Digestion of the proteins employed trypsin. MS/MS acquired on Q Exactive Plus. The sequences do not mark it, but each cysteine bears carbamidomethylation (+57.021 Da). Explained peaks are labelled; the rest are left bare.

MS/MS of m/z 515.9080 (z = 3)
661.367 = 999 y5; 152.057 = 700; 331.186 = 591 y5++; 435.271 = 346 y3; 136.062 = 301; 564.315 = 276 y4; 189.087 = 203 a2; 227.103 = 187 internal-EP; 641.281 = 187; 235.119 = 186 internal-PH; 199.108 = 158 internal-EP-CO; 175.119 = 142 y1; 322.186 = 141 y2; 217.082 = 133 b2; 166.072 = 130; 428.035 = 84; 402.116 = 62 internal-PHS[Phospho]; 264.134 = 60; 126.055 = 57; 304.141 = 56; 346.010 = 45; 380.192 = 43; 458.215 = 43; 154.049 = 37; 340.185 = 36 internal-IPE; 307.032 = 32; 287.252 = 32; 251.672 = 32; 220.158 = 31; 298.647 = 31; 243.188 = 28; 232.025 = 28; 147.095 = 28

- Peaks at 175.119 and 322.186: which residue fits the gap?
  The separation is 147.067, consistent with phenylalanine (F) at residue mass 147.068.

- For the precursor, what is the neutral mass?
  1544.702 Da, from (m/z − 1.00728) × 3.

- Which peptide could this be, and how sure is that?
  1) SEPHS[Phospho]PGIPEIFR (confidence 0.98)

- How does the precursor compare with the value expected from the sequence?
  Error in ppm: -0.2 (calculated m/z 515.9081).

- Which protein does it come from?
  Zinc finger protein 280C (ZNF280C, Q8ND82), residues 76 to 88.

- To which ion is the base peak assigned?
  m/z 661.367 is y5: the last 5 residues (PEIFR), charge 1+.